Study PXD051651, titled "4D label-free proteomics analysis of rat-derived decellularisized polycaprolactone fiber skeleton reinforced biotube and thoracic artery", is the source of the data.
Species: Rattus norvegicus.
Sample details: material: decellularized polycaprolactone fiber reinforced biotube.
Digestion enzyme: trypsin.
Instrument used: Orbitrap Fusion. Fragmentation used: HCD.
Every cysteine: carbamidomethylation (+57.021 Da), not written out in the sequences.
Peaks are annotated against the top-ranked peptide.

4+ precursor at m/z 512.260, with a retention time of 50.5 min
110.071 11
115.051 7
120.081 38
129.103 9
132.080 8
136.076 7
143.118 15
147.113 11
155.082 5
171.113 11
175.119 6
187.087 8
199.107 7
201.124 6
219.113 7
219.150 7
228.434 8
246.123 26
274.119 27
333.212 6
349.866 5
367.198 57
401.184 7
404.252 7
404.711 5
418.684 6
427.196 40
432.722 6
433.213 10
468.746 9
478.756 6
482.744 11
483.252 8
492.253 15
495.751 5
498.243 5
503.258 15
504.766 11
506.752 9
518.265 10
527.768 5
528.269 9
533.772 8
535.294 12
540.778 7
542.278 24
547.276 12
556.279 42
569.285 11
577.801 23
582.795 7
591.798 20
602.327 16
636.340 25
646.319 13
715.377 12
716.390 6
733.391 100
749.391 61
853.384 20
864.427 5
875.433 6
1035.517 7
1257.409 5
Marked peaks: 147.113: y1 +K, 333.212: y3 +SV, 404.252: y4 +A, 535.294: y5 +M, 636.340: y6 +T, 733.391: y7 +P, 367.198: y7++, 864.427: y8 +M, 432.722: y8++, 492.253: b9++, 527.768: b10++ +A, 556.279: b11++ +G, 591.798: b12++ +A, 129.103: y1-H2O, 518.265: y5-NH3, 715.377: y7-H2O, 219.113: b4-NH3++, 483.252: b9-H2O++, 547.276: b11-H2O++, 582.795: b12-H2O++, 143.118: internal AV-CO, 171.113: internal AV, 199.107: internal PT, 401.184: internal AMPT, 110.071: imm(H), 120.081: imm(F)
Plausible peptides:
1. HSTKPDAVFAGAMPTMASVK (99%)
Monoisotopic mass: 2045.0074 Da
Matched intensity: 50%
Bonds covered: 10 of 19
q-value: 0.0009
Order not fixed by the main ion series: H1-F9, S18-V19